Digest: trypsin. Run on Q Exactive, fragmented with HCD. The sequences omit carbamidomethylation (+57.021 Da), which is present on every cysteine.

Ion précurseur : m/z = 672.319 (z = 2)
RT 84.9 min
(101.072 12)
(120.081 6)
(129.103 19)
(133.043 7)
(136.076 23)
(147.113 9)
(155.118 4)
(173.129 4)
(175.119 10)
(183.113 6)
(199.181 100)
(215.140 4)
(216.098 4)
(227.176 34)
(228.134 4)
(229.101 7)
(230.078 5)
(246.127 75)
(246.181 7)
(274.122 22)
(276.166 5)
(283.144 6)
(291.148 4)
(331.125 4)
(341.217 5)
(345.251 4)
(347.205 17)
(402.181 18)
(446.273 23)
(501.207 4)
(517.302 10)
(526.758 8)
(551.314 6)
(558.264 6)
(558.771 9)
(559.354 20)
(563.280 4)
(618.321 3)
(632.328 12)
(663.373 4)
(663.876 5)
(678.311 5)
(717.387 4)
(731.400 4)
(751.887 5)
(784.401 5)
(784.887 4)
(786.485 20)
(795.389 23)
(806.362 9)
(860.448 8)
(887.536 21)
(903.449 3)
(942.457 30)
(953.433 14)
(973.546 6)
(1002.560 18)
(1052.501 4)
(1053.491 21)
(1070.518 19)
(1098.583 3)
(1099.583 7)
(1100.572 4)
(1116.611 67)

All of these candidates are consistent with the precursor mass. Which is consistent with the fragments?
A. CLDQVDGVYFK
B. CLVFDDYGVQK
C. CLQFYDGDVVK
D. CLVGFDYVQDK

Choice C, CLQFYDGDVVK. Ion types: b and y; matched: 3 for A, 3 for B, 10 for C and 3 for D.

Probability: 0.99
Peak identities:
a2+	246.127
y8+	942.457
Imm-Y	136.076
y7+	795.389
b2+	274.122
y9-NH3+	1053.491
y9+	1070.518
y1-H2O+	129.103
b3+	402.181
y6+	632.328
Imm-Q	101.072
y5+	517.302
y1+	147.113
y9-H2O++	526.758
y2+	246.181
a1+	133.043
Imm-F	120.081
y3+	345.251
y9-H2O+	1052.501
Another precursor seems to contribute: LINDTNLIVATR, 2+, precursor 671.89. Ions: y1+ 175.119, b2+ 227.176, y2+ 276.166, b3+ 341.217, y3+ 347.205, y4+ 446.273, y5+ 559.354, y7+ 786.485, y8+ 887.536, y9+ 1002.560, y10+ 1116.611